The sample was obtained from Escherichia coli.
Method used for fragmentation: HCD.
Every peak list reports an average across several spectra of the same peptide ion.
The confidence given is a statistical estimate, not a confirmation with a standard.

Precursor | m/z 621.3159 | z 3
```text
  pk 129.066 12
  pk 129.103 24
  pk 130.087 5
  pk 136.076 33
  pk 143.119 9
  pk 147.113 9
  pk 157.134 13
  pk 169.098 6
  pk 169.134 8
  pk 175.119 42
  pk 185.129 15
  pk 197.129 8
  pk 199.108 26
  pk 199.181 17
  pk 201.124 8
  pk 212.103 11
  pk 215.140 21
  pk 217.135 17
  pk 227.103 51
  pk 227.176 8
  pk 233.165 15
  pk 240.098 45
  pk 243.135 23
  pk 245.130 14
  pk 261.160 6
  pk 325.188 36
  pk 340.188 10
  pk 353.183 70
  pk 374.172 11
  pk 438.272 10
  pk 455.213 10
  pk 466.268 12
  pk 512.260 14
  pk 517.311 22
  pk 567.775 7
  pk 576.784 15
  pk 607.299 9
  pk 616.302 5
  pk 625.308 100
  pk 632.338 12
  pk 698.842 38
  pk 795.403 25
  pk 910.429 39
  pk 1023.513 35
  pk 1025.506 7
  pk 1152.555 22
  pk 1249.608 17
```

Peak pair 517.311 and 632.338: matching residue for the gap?
Gap of 115.027 observed, consistent with residue mass 115.027 for aspartate (D).

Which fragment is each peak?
[(175.12, "y1"), (517.31, "y4"), (632.34, "y5"), (795.40, "y6"), (910.43, "y7"), (1023.51, "y8"), (512.26, "y8²⁺"), (1152.56, "y9"), (576.78, "y9²⁺"), (1249.61, "y10"), (625.31, "y10²⁺"), (698.84, "y11²⁺"), (240.10, "b2"), (353.18, "b3"), (466.27, "b4"), (567.78, "y9-H2O²⁺"), (616.30, "y10-H2O²⁺"), (212.10, "a2"), (325.19, "a3"), (438.27, "a4"), (199.11, "internal PE-CO"), (199.18, "internal II-CO"), (215.14, "internal EI-CO"), (217.14, "internal FP-CO"), (227.10, "internal PE"), (227.18, "internal II"), (233.17, "internal IF-CO"), (243.14, "internal EI"), (245.13, "internal FP"), (261.16, "internal IF"), (340.19, "internal PEI"), (374.17, "internal FPE"), (455.21, "internal PEID"), (136.08, "imm. Y")]

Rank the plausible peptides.
E(pyro)QIIFPEIDYDKVDR (confidence 99%)

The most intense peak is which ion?
That's y10²⁺ at m/z 625.308, in other words the last 10 residues (PEIDYDKVDR), charge 2+.

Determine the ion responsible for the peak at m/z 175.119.
m/z 175.119 is due to y1, that is, the last residue (R), charge 1+.

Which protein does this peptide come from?
Large ribosomal subunit protein uL5 (rplE, P62399), residues 134 to 148.

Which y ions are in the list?
y1, y4, y5, y6, y7, y8, y9, y10 and y11.